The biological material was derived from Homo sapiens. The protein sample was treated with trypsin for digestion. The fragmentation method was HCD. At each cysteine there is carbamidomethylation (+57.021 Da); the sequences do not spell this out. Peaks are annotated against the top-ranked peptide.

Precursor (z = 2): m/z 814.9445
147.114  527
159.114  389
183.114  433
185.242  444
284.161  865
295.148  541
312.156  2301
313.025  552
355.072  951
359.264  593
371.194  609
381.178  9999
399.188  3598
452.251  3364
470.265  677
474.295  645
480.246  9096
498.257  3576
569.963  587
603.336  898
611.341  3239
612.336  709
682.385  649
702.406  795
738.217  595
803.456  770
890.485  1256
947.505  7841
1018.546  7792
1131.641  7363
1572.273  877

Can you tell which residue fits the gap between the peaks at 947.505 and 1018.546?
Difference 71.041, in line with alanine (A) (residue mass 71.037).

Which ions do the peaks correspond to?
y1 (147.114); y3 (359.264); y4 (474.295); y5 (603.336); y6 (702.406); y7 (803.456); y8 (890.485); y9 (947.505); y10 (1018.546); y11 (1131.641); b3 (312.156); b4 (399.188); b5 (498.257); b6 (611.341); b7 (682.385); b4-H2O (381.178); b5-H2O (480.246); a3 (284.161); a4 (371.194); a5 (470.265)

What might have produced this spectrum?
[Gln->pyro-Glu]-QSISVLAGSTVEDVLK
Confidence: 99%
Other contenders: none close

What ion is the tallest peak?
The identity of the m/z 381.178 peak is b4-H2O: the first 4 residues (QSIS), charge 1+ after loss of water.

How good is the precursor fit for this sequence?
The theoretical value, m/z 814.9407, yields a relative error of +4.7 ppm.